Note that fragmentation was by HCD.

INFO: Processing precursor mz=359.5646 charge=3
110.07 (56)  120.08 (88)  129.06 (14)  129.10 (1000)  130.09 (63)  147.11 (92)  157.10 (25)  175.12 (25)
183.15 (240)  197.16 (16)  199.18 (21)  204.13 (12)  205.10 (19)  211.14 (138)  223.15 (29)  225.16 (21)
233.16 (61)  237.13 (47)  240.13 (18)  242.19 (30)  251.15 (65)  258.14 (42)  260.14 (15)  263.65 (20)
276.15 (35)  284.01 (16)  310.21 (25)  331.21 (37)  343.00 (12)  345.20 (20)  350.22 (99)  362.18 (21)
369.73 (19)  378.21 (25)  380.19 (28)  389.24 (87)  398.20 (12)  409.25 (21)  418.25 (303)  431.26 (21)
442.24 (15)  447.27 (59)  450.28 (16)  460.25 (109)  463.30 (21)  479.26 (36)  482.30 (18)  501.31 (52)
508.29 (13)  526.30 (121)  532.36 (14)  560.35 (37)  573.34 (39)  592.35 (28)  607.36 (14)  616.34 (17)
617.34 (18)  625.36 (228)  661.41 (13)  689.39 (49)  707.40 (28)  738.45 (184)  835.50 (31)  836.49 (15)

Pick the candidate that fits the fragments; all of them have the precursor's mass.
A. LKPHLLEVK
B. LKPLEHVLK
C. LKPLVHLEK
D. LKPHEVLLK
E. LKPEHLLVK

Choice C, LKPLVHLEK. Matching b and y ions: 7 for A, 9 for B, 12 for C, 8 for D and 7 for E.

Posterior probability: 99%
Assigned peaks:
147.11 → y1 +K
276.15 → y2 +E
389.24 → y3 +L
526.30 → y4 +H
263.65 → y4²⁺
625.36 → y5 +V
738.45 → y6 +L
369.73 → y6²⁺
835.50 → y7 +P
418.25 → y7²⁺
482.30 → y8²⁺ +K
242.19 → b2 +LK
129.10 → y1-H2O
130.09 → y1-NH3
258.14 → y2-H2O
508.29 → y4-H2O
607.36 → y5-H2O
409.25 → y7-H2O²⁺
225.16 → b2-NH3
310.21 → PLV internal
350.22 → LVH internal
362.18 → HLE-H2O internal
380.19 → HLE internal
447.27 → PLVH internal
463.30 → LVHL internal
479.26 → VHLE internal
560.35 → PLVHL internal
689.39 → PLVHLE internal
110.07 → immonium H